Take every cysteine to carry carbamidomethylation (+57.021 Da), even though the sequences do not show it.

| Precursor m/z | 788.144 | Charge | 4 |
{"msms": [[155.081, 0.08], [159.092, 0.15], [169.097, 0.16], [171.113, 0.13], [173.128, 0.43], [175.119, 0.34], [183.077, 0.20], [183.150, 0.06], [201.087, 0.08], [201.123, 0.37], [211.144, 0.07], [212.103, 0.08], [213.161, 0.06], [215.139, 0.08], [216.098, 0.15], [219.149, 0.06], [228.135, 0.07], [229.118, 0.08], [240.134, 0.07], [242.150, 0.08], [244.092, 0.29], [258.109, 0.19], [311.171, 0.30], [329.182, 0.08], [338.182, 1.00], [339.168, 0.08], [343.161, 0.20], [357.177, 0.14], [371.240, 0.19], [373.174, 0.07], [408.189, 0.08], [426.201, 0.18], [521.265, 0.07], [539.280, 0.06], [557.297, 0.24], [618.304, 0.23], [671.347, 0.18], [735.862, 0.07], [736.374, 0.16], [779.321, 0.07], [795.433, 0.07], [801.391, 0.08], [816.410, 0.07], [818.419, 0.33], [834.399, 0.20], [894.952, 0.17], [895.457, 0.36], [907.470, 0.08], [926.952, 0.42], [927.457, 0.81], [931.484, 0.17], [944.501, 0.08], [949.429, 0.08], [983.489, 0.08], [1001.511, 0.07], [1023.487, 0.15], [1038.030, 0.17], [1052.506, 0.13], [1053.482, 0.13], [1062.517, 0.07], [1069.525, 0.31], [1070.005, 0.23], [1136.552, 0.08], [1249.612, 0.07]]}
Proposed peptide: EAGVSLVNEIGLDPGIDHLM(ox)AHELVADYR [probable, 90%]
Modifications: oxidation on M20
Molecular formula: C137H217N37O46S
Monoisotopic mass: 3148.5499 Da
Bonds covered: 9 of 28
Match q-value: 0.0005
Protein match: Saccharopine dehydrogenase, putative (SPO3309, Q5LNA3)
Position in protein: 107-135
Organism: Ruegeria pomeroyi
Neutral mass: 3148.547 Da
Fragment assignments: y1 at 175.119, y2 at 338.182, y12^2 at 735.862, y16^2 at 926.952, y16^3 at 618.304, y19^2 at 1069.525, b2 at 201.087, b3 at 258.109, b4 at 357.177, b6 at 557.297, y16-CH4SO^2 at 894.952, b2-H2O at 183.077, b4-H2O at 339.168, b5-H2O at 426.201, b6-H2O at 539.280, a4 at 329.182, internal AGV at 228.135, internal VNE at 343.161, y16-CH4SO^2 iso1 at 895.457, y16^2 iso1 at 927.457

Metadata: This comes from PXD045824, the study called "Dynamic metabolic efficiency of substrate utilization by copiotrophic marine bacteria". The study covers Alteromonas macleodii and Ruegeria pomeroyi DSS-3. Sample details: strain: DSS-3; material: cells; medium: acetate. Digestion: trypsin. The data come from Orbitrap Fusion.